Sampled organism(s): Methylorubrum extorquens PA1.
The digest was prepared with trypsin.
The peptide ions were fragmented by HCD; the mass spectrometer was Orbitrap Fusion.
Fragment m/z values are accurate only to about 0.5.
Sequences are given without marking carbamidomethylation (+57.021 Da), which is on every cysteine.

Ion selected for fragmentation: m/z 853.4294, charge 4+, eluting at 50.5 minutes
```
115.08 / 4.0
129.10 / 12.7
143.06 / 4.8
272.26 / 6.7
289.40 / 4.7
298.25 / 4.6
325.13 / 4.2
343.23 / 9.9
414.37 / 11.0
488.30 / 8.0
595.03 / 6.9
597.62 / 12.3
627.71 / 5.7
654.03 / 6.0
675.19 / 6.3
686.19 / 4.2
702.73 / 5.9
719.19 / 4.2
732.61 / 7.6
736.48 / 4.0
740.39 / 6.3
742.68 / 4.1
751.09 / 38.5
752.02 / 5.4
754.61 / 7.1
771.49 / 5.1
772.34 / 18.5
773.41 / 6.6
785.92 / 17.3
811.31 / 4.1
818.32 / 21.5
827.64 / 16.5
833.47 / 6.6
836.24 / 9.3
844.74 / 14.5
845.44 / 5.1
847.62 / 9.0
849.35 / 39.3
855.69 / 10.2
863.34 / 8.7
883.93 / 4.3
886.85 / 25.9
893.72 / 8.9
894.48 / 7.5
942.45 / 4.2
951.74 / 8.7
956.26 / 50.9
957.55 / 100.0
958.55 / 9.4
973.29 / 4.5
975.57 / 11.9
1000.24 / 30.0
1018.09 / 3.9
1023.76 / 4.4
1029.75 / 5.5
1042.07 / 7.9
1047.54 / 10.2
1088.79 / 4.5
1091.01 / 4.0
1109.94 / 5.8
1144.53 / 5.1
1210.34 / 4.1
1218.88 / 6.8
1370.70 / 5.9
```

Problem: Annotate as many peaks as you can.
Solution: {"y2 +NR": 289.40, "y7": 732.61, "y8 +D": 847.62, "y9 +K": 975.57, "y9++": 488.30, "y11++ +SM": 597.62, "y12++ +L": 654.03, "y14++ +PP": 751.09, "y25+++": 886.85, "y27+++ +PD": 957.55, "y28+++ +K": 1000.24, "y29+++ +A": 1023.76, "y30+++ +A": 1047.54, "b2 +AA": 143.06, "b4 +EA": 343.23, "b5 +A": 414.37, "b8 +KPD": 754.61, "b17++": 827.64, "b19++ +EQ": 956.26, "b22++ +PPL": 1109.94, "b24++ +SM": 1218.88, "b25+++ +K": 855.69, "b8-H2O": 736.48, "a2": 115.08, "precursor-H2O++++": 849.35}

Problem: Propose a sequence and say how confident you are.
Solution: AAEAAKPDAGTLRVCAAEQPPLSMKDGSGLENR 0.99

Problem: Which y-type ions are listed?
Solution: y2, y7, y8, y9, y11, y12, y14, y25, y27, y28, y29 and y30.

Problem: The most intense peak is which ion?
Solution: m/z 957.55 is due to y27+++, that is, the last 27 residues (PDAGTLRVCAAEQPPLSMKDGSGLENR), charge 3+.

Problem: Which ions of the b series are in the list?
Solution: b2, b4, b5, b8, b17, b19, b22, b24 and b25.

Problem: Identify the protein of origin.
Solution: Methanol oxidation system protein MoxJ (moxJ, A0AAX3WCM5), residues 42 to 74; number of other genes with the same peptide: 2.